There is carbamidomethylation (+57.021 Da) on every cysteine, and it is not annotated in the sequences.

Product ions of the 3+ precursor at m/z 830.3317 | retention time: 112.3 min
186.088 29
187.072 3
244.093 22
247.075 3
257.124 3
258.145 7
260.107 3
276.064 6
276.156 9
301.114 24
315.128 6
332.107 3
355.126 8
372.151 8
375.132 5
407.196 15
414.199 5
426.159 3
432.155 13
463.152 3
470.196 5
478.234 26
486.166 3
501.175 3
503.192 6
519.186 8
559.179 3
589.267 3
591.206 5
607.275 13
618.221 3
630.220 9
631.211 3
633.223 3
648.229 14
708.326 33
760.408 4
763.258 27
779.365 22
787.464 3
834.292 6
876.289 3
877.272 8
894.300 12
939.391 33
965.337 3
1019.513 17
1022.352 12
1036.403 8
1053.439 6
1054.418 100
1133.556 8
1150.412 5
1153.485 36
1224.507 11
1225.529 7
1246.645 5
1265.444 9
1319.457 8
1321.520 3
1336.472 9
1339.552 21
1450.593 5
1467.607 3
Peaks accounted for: y2 at 276.156; y3 at 407.196; y4 at 478.234; y5 at 607.275; y6 at 708.326; y7 at 779.365; y8 at 939.391; y8(2+) at 470.196; y9 at 1054.418; y10 at 1153.485; y12 at 1339.552; y13 at 1467.607; b2 at 186.088; b3 at 301.114; b4 at 432.155; b5 at 519.186; b6 at 648.229; b7 at 763.258; b8 at 894.300; b9 at 1022.352; b10 at 1150.412; b11 at 1265.444; b12 at 1336.472; y2-H2O at 258.145; y5-H2O at 589.267; y9-H2O at 1036.403; y13-NH3 at 1450.593; b5-H2O at 501.175; b6-H2O at 630.220; b6-NH3 at 631.211; b8-H2O at 876.289; b8-NH3 at 877.272; b12-NH3 at 1319.457; internal AD at 187.072; internal QD at 244.093; internal DM at 247.075; internal QQ at 257.124; internal MQ at 260.107; internal DC at 276.064; internal QDA at 315.128; internal SED at 332.107; internal QQD at 372.151; internal DMQ at 375.132; internal QDAV at 414.199; internal DMSE at 463.152; internal DMQQ at 503.192
Ranking:
- NADMSEDMQQDAVDCATQ(deam)AMEK | 0.99
Molecular formula: C95H153N27O43S4
Monoisotopic mass: 2487.9498 Da
Precursor mass error: +9.4 ppm
Matched intensity: 86%
Bond coverage: 19 of 21
Observed mass: 2487.973 Da
Residues the ladder does not order: N1-A2, E21-K22

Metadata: The sample was obtained from Homo sapiens. Sample conditions: run type: fraction series; material: cell lysate tryptic digest; method: 2D SCX-RP UHPLC-MS/MS, long gradients; fraction: SCX 5 mM salt step. Peptides were produced with trypsin as the protease. Ion dissociation was performed by HCD.